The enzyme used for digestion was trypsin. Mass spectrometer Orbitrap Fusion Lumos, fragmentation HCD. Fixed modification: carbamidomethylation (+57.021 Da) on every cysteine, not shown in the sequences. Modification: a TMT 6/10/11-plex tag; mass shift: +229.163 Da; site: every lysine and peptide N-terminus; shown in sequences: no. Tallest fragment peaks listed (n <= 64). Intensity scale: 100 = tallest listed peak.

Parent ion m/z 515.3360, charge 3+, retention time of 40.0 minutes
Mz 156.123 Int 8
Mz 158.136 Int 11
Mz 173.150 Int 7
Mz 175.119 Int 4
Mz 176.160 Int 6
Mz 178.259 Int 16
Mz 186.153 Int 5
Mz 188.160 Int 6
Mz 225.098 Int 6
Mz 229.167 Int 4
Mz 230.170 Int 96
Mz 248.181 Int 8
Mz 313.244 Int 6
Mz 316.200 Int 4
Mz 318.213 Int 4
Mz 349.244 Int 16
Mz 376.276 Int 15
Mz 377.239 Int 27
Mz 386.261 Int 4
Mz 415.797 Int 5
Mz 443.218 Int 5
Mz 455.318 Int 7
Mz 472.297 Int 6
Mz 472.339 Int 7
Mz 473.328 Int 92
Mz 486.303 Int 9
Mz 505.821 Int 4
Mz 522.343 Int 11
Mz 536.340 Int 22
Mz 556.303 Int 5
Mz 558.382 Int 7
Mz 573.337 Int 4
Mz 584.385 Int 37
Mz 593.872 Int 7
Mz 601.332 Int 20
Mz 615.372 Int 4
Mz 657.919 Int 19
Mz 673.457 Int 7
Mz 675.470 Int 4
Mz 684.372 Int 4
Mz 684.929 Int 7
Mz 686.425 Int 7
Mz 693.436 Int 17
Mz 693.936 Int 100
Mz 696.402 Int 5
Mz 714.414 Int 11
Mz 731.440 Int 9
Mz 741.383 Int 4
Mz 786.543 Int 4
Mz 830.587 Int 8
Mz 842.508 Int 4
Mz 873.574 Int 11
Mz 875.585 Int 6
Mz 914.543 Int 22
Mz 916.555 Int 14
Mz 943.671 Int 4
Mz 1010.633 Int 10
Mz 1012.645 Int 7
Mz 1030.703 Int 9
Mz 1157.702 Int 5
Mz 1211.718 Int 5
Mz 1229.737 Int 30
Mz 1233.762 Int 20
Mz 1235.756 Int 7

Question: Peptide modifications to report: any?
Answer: No, nothing to report.

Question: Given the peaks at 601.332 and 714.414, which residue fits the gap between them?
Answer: With a residue mass of 113.084, leucine or isoleucine (L/I) matches the gap of 113.082.

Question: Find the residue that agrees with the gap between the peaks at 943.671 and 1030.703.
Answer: Gap 87.032: serine (S), residue mass 87.032.

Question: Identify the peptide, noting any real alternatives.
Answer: FHSLKPK (99%)

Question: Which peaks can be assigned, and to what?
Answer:
230.170,tag ion
349.244,a1
376.276,y1
377.239,b1
415.797,y3++
455.318,y2-H2O
472.339,y4++
473.328,y2
486.303,a2
536.340,b5++
558.382,int SLK
573.337,a3
584.385,y6++
601.332,b3
696.402,b4-H2O
714.414,b4
830.587,y3
943.671,y4
1030.703,y5

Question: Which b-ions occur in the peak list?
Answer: b1, b3, b4 and b5.